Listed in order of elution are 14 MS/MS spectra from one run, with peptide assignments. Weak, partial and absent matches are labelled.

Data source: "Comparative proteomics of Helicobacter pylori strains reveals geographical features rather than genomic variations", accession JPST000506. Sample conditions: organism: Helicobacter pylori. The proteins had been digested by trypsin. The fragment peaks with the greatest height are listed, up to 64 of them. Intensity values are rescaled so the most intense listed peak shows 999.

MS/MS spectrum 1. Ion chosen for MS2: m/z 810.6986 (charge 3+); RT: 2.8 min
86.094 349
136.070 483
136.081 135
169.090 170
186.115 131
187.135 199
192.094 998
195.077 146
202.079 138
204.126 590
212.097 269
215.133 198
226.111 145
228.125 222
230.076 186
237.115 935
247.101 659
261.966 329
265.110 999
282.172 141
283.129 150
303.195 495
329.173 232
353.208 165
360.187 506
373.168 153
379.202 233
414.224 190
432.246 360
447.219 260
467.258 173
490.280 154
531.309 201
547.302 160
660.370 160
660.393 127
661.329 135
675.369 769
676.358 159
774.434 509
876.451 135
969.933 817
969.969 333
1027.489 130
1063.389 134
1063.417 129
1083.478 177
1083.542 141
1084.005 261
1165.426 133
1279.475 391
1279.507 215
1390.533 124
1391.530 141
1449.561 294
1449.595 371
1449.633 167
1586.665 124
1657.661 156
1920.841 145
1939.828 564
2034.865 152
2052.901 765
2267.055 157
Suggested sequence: no peptide assigned
Precursor neutral mass: 2429.074 Da

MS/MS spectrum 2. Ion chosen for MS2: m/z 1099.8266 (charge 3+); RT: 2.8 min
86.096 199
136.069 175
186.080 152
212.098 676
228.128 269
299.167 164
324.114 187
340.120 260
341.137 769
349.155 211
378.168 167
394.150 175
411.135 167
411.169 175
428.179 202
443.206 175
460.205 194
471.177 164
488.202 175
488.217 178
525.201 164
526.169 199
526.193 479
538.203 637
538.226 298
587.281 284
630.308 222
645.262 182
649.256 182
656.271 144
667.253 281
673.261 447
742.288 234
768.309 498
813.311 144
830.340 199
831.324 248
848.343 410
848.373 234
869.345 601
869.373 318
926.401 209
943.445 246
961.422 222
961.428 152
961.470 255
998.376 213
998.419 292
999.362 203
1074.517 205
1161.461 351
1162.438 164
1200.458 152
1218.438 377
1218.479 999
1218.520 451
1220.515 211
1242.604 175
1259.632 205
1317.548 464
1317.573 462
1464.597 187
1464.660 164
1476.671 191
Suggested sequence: QNNADFSTILNAYAPNVFVGYETTEC[+57.0215]C[+57.0215]AK (90%)
PTMs: carbamidomethylation on C26 and carbamidomethylation on C27; Error: -5.3 ppm; Precursor neutral mass: 3296.458 Da
Ions assigned: 86.096 (immonium L/I), 340.120 (b3-NH3), 411.169 (b4-NH3), 525.201 (b5-H2O), 526.193 (b5-NH3), 538.203 (y4), 649.256 (y5-H2O), 667.253 (y5), 673.261 (b6-NH3), 768.309 (y6), 869.345 (y7), 998.376 (y8), 1161.461 (y9), 1200.458 (y10-H2O), 1218.479 (y10), 1317.548 (y11), 1464.597 (y12)

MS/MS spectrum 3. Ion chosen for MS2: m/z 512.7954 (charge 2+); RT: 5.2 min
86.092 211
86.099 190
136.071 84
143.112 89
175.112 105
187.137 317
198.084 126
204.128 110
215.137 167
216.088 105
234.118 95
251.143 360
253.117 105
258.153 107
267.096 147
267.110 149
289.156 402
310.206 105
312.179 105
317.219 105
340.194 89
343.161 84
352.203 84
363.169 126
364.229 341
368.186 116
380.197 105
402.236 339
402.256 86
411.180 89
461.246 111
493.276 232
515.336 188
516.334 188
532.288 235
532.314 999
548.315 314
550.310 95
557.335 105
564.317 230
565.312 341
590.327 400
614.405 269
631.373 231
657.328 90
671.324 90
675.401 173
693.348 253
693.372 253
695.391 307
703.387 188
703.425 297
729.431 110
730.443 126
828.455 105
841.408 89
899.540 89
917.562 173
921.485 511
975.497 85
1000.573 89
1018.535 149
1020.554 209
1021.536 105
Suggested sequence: unidentified
Precursor neutral mass: 1023.576 Da

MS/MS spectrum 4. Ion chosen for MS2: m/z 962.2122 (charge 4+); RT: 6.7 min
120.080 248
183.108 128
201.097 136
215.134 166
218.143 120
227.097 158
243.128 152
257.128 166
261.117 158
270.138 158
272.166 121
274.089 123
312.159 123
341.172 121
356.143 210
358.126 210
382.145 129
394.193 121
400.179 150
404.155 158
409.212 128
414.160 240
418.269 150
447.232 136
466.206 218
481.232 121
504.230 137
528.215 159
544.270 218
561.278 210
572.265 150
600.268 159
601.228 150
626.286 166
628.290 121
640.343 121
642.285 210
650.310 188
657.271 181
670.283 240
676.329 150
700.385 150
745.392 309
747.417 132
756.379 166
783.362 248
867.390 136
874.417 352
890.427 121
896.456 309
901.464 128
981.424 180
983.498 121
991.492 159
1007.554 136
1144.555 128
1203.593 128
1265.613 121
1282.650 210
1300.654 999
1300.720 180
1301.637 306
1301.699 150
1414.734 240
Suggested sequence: unknown
Precursor neutral mass: 3844.820 Da

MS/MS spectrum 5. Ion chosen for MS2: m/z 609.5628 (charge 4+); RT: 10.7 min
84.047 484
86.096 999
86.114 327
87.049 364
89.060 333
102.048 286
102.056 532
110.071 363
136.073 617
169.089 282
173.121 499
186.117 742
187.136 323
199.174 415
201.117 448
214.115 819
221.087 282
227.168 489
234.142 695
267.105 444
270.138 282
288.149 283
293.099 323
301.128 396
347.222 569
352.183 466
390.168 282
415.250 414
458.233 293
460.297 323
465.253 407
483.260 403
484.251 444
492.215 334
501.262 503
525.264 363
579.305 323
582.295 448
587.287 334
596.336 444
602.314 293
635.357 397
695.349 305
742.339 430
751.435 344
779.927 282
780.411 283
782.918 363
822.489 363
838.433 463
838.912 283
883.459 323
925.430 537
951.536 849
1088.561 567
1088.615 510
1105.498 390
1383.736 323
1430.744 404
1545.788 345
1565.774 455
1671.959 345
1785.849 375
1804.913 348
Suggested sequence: NVSLSIEQYEAIHEAYQILSK (90%)
PTMs: none; Error: -6.5 ppm; Precursor neutral mass: 2434.222 Da
Ions assigned: 86.096 (immonium L/I), 110.071 (immonium H), 136.073 (immonium Y), 214.115 (b2), 234.142 (y2), 288.149 (SLS internal), 347.222 (y3), 483.260 (b5-H2O), 501.262 (b5), 596.336 (b6-H2O), 751.435 (y6), 1088.561 (y9)

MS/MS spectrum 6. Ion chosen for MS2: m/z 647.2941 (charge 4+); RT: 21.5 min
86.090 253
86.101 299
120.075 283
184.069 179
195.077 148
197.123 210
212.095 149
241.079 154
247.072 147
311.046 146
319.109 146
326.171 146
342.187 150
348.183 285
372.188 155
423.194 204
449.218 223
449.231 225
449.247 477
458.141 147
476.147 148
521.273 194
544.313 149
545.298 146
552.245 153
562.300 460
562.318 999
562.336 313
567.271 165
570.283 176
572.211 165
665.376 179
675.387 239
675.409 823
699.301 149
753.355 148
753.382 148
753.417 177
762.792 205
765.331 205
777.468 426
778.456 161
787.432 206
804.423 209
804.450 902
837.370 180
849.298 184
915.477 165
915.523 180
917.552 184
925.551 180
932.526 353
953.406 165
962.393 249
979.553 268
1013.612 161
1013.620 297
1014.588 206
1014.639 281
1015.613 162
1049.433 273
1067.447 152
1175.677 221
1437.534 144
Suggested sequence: no reliable match
Precursor neutral mass: 2585.147 Da

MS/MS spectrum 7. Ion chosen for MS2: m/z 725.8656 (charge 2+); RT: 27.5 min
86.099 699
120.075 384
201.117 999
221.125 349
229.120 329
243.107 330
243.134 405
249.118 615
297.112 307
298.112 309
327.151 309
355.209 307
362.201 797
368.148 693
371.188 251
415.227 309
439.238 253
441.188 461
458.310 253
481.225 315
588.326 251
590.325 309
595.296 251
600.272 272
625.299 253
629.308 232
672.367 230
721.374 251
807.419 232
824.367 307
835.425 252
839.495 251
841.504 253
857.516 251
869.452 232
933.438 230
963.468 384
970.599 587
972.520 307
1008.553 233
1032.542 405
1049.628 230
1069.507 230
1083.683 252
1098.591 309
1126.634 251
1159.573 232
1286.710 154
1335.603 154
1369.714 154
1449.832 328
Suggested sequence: none found
Precursor neutral mass: 1449.717 Da

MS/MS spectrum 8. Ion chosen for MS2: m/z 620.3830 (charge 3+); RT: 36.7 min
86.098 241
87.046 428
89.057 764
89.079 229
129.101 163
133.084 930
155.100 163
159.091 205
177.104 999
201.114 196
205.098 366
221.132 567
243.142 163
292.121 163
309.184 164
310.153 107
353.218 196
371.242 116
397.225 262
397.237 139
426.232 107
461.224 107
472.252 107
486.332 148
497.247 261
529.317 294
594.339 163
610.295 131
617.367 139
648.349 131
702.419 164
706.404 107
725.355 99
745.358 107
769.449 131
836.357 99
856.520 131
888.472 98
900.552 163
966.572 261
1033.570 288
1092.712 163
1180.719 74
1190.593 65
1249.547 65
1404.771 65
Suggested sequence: unknown
Precursor neutral mass: 1858.127 Da

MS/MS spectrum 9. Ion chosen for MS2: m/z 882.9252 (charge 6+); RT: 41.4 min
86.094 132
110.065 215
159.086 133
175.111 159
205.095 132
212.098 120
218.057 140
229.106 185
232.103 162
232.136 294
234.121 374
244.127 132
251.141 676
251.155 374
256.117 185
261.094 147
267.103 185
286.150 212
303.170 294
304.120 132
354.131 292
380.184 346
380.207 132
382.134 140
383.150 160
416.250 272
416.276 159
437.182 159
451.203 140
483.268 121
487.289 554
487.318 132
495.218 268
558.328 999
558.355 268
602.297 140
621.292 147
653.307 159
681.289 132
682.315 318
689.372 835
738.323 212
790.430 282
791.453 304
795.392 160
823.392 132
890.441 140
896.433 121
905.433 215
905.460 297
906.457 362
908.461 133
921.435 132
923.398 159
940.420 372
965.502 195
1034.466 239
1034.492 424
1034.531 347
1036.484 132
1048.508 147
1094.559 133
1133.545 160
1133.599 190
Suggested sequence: no reliable match
Precursor neutral mass: 5291.508 Da

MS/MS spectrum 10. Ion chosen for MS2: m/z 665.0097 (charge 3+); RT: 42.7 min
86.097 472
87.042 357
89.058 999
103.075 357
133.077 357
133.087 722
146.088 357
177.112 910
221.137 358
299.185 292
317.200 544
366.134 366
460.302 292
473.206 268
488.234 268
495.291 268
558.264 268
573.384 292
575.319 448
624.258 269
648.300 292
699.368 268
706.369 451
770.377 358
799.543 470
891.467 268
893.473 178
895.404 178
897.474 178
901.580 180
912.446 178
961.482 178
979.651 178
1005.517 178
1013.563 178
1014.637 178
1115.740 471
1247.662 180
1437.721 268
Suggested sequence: unknown
Precursor neutral mass: 1992.007 Da

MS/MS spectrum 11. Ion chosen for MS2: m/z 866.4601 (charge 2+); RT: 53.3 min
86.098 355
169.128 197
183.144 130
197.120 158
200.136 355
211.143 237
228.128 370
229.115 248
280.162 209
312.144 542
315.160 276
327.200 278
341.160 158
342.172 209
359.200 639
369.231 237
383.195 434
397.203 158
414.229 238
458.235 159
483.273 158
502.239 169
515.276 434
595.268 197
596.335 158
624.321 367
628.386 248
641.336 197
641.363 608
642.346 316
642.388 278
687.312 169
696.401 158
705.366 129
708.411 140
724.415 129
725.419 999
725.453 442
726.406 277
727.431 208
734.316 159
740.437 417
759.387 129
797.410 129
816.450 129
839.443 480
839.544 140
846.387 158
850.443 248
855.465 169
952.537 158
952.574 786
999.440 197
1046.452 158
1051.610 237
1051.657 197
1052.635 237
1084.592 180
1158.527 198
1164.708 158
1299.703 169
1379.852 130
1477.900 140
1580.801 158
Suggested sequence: unassigned
Precursor neutral mass: 1730.906 Da

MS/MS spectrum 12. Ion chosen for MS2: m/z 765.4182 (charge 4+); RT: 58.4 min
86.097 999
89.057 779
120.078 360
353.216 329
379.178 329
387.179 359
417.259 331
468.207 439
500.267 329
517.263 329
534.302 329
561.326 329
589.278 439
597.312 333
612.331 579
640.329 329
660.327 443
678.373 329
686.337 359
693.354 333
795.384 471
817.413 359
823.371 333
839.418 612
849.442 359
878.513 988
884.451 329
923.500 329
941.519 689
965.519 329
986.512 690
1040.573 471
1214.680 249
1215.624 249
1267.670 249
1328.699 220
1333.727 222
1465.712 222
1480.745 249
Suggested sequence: unidentified
Precursor neutral mass: 3057.644 Da

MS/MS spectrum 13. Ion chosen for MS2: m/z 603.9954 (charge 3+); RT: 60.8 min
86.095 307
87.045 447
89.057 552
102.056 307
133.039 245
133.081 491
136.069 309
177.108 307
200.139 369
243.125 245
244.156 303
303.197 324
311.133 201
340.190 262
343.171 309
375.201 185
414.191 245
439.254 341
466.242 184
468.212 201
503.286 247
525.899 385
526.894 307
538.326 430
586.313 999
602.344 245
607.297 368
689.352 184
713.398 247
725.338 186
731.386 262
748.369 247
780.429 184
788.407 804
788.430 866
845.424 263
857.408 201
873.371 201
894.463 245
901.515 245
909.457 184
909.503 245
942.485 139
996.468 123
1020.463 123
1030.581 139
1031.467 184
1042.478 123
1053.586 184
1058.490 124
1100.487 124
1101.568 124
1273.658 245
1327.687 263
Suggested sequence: unknown
Precursor neutral mass: 1808.964 Da

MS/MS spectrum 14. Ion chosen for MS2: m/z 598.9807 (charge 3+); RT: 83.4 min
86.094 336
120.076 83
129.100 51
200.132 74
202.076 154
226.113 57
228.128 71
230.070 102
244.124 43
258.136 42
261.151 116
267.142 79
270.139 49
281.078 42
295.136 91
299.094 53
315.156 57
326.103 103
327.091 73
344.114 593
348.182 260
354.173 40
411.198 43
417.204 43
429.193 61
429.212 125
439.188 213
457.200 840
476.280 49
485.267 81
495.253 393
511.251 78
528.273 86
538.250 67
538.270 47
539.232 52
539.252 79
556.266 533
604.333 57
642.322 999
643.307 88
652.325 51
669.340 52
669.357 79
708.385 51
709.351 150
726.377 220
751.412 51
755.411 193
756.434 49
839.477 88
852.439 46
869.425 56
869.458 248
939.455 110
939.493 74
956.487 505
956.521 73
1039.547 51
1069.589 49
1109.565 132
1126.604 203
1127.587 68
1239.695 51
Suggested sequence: no peptide assigned
Precursor neutral mass: 1793.920 Da